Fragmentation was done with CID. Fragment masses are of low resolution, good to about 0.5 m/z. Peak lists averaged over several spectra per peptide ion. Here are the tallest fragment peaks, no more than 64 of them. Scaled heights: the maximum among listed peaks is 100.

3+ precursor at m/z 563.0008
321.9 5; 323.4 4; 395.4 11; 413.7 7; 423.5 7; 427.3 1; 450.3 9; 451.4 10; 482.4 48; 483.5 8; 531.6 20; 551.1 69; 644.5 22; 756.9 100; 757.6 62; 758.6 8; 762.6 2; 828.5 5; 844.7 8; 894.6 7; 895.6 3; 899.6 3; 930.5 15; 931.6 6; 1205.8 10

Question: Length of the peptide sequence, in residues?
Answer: 12 amino acid residues.

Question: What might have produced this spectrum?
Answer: [iTRAQ8plex]-LILISSNC[Carbamidomethyl]PPLR (confidence 0.99)

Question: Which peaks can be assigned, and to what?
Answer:
b11++: 756.9
b4: 757.6
y4: 482.4
b3: 644.5
b2: 531.6
y8: 930.5
b8: 1205.8
y4 isotope: 483.5
b5: 844.7
b4 isotope: 758.6
y5++: 321.9

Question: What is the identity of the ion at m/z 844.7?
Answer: Identity of m/z 844.7: b5 - the first 5 residues (LILIS), charge 1+.